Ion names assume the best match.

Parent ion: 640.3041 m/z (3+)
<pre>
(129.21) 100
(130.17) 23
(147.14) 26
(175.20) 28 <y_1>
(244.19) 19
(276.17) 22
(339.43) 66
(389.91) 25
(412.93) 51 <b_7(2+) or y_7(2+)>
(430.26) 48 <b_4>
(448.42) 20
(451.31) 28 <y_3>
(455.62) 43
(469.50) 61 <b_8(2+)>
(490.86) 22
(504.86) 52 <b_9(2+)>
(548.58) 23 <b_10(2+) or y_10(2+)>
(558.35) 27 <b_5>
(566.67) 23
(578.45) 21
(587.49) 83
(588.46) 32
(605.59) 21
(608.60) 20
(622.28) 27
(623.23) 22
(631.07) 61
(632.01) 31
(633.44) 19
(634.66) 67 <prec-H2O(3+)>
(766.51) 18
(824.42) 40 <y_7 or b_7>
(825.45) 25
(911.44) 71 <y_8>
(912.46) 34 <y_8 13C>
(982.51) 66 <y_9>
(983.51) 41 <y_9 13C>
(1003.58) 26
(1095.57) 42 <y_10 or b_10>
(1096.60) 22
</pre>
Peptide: GRTDKHELASGSNDFER
Estimated confidence: 99%
Calculated mass: 1917.8929 Da; Protein: Sushi, von Willebrand factor type A, EGF and pentraxin domain-containing protein 1-like (A0A913XCR5); Location: 50-66; Taxon: Exaiptasia diaphana; Residues whose order the peaks leave open: G1-D4, H6-L8, S10-D14, F15-E16

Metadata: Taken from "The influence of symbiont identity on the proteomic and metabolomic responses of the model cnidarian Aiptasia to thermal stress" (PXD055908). In terms of species, the sample is from Exaiptasia diaphana. Experimental condition: material: host tissue fraction (symbionts removed). Digested with trypsin. Tandem mass spectra were obtained on Orbitrap Fusion Lumos by means of HCD fragmentation. Expect fragment mass errors of up to 0.5 m/z.